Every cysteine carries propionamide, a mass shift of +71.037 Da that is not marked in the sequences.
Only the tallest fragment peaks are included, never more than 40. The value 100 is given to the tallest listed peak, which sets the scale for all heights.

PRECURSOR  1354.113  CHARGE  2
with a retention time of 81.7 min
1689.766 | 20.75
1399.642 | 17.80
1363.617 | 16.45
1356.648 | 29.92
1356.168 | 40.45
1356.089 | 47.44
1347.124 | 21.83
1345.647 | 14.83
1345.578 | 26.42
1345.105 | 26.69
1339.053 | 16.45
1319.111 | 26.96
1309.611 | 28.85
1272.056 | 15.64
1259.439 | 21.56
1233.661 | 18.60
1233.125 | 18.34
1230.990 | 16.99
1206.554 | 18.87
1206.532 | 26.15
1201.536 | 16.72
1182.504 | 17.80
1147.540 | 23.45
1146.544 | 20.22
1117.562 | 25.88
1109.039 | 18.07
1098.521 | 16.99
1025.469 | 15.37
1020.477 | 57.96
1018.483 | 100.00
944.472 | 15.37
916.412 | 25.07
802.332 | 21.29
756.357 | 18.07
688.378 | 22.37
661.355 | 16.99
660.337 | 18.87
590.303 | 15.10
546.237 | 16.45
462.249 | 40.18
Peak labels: {"y3": 462.249, "y4": 590.303, "y5": 661.355, "y8": 1018.483, "y9": 1146.544, "y10": 1309.611, "b14": 1689.766, "y21-NH3²⁺": 1272.056, "parent-H2O²⁺": 1345.105, "y9 iso1": 1147.540}
Top hit: FGFSSCTLQVEQYQPEMAQCLR [fairly confident]
Modifications: only the fixed ones | Chemical formula: C117H179N31O37S3 | Monoisotopic mass: 2706.2240 Da | Explained intensity: 31% | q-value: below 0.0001 | Source protein: Probable proton-coupled zinc antiporter SLC30A3 (SLC30A3, Q99726) | Location: 360-381 | Taxon: Homo sapiens | Neutral mass: 2706.211 Da | Residues whose order the peaks leave open: F1-Q12, P15-M17, C20-R22

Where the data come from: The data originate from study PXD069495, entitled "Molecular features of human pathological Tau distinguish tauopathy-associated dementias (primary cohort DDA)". The sample material stems from Homo sapiens. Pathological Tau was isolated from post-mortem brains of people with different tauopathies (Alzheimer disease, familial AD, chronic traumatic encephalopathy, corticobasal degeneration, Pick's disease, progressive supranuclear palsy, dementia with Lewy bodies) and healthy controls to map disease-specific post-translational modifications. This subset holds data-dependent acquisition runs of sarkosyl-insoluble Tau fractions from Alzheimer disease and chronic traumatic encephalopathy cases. Recorded for this sample: material: cerebral cortex; clinical group: chronic traumatic encephalopathy; extract: sarkosyl-insoluble fraction. Peptides were produced with trypsin as the protease. Spectra from timsTOF Pro.